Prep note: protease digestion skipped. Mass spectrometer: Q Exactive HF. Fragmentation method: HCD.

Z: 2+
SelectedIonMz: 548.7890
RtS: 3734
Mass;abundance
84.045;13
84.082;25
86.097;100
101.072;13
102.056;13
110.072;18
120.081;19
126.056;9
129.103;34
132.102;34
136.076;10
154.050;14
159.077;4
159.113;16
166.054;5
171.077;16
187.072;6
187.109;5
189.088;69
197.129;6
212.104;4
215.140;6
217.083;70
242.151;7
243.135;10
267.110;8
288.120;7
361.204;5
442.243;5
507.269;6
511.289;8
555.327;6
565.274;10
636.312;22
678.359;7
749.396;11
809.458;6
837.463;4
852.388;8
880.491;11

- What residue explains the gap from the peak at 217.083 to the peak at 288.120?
  Gap of 71.037 observed, consistent with residue mass 71.037 for alanine (A).

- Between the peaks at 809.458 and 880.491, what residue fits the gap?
  The observed gap, 71.033, agrees with the residue mass of alanine (A), 71.037.

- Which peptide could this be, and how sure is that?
  SEAGLQHEIL 0.99

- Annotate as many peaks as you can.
  84.05 [imm(E-H2O)] | 86.10 [imm(L/I)] | 101.07 [imm(Q)] | 102.06 [imm(E)] | 110.07 [imm(H)] | 132.10 [y1] | 189.09 [a2] | 215.14 [internal EI-CO] | 217.08 [b2] | 242.15 [internal LQ] | 243.14 [internal EI] | 267.11 [internal HE] | 288.12 [b3] | 511.29 [y4] | 809.46 [y7] | 852.39 [b8] | 880.49 [y8]

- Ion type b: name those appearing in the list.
  b2, b3 and b8.

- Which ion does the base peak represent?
  The peak at m/z 86.097 comes from imm(L/I), that is, the immonium ion of leucine or isoleucine.

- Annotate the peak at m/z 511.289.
  Identity of m/z 511.289: y4 - the last 4 residues (HEIL), charge 1+.